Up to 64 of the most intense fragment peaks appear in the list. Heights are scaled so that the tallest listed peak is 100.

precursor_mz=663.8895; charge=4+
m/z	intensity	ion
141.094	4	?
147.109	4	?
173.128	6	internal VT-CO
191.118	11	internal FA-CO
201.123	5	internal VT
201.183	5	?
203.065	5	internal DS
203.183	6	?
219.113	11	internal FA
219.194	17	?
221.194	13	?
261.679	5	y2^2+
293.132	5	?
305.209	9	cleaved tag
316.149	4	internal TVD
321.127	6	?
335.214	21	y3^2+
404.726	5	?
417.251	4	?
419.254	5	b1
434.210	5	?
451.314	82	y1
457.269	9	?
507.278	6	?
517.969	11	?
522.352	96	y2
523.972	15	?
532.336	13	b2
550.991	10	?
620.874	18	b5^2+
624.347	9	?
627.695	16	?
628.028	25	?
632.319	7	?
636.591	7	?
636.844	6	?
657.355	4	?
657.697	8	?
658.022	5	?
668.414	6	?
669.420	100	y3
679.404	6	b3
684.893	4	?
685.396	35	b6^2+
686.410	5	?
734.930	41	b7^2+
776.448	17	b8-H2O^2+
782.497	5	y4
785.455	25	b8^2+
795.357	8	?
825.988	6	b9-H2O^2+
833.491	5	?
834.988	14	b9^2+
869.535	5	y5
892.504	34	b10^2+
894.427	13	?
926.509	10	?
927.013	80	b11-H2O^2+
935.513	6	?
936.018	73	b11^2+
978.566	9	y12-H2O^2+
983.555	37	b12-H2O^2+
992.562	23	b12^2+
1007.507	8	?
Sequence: [+304.2054]-NLFEK[+304.2054]EVTVDSIFAK[+304.2054], 99%
PTMs: an iTRAQ 8-plex tag on the N-terminus, an iTRAQ 8-plex tag on K5 and an iTRAQ 8-plex tag on K15; Formula: C101[13C]21H198N27[15N]3O34; Mass error: -0.5 ppm; Cleavages seen: 13 of 14; Source protein: 60S ribosomal protein L3 (PHATR_13361, B5Y405); Precursor neutral mass: 2651.529 Da; Order taken from the database: E4-K5

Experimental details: Sample: Phaeodactylum tricornutum. Sample conditions: material: cells. Peptides were generated by digestion with trypsin. Acquisition instrument: LTQ Orbitrap Velos.